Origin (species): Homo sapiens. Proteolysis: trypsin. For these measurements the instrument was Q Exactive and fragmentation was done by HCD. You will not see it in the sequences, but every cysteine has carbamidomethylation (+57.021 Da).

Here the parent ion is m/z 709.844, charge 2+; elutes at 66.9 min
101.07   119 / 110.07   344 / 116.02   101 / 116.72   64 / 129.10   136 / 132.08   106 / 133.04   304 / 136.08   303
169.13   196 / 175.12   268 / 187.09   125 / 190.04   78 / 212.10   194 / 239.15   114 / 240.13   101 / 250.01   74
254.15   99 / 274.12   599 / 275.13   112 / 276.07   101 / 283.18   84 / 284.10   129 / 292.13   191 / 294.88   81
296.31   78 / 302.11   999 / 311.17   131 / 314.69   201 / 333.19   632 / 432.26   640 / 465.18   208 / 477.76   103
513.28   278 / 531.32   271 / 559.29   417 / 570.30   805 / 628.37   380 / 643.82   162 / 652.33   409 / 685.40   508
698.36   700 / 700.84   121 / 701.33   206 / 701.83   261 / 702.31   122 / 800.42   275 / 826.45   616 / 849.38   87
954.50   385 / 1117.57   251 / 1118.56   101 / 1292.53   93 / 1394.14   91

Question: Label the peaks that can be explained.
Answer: 175.12 (y1 +R), 513.28 (y5), 570.30 (y6 +G), 698.36 (y7 +Q), 826.45 (y8 +K), 954.50 (y9 +Q), 477.76 (y9^2+), 1117.57 (y10 +Y), 559.29 (y10^2+), 652.33 (y11^2+ +W), 302.11 (b2 +DW), 465.18 (b3 +Y), 849.38 (b6 +QKQ), 643.82 (y11-NH3^2+), 284.10 (b2-H2O), 274.12 (a2), 700.84 (precursor-H2O^2+), 701.33 (precursor-NH3^2+), 212.10 (int. GPG), 292.13 (int. YQ), 101.07 (imm Q), 136.08 (imm Y), 701.83 (precursor-NH3^2+ isotope)

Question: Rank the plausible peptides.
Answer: DWYQKQGPGPSR
Confidence in the match: firm, 99%

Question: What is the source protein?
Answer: Keratin, type I cytoskeletal 19 (KRT19, P08727), residues 114 to 125.

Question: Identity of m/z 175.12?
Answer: Ion: y1. m/z: 175.12. Corresponds to the last residue (R), charge 1+.

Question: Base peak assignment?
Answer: The ion b2 gives the peak at m/z 302.11; it corresponds to the first 2 residues (DW), charge 1+.

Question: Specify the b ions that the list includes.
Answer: b2, b3 and b6.